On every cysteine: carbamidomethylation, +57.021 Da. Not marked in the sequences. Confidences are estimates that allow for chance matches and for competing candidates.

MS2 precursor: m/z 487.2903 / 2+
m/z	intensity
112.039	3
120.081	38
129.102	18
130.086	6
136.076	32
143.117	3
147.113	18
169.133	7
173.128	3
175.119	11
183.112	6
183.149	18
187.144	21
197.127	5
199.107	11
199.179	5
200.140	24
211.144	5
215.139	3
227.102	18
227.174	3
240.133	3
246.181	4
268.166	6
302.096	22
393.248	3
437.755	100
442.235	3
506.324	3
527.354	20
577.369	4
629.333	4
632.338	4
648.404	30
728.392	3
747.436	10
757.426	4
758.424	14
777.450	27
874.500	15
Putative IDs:
* VPEAALFVK (99%)
Mods: none
Formula: C47H76N10O12
Precursor mass error: +1.7 ppm
Bonds covered: 7 of 8
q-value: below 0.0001
From protein: Glycerophosphodiester phosphodiesterase (BSQ49_00780, A0A3S6QLX8)
Protein positions: 163-171
Taxon: Liquorilactobacillus hordei
Residues whose order the peaks leave open: A5-L6
Peak assignments: immonium F (120.081), y1-H2O (129.102), y1-NH3 (130.086), y1 (147.113), a2 (169.133), b2 (197.127), int(PE-CO) (199.107), int(PE) (227.102), y2 (246.181), y3 (393.248), y8++ (437.755), y5 (577.369), y6 (648.404), b7 (728.392), y7 (777.450), y8 (874.500)

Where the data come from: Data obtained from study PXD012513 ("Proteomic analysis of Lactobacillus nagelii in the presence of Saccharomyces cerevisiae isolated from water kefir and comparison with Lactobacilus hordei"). Label-free proteomics of water kefir lactic acid bacteria (Lactobacillus nagelii and Lactobacillus hordei) grown alone or in co-culture with Saccharomyces cerevisiae, to predict metabolic exchange between bacteria and yeast. Cultures were grown in water kefir medium for 10 h in triplicate; this dataset holds a single-culture L. hordei run. Conditions of this sample: organism: Liquorilactobacillus hordei; strain: TMW 1.1822; material: whole culture cells; treatment: none (single culture); time: 10 hour; medium: water kefir medium. Digestion protease: trypsin. Spectra were acquired by HCD fragmentation; the instrument was Q Exactive HF.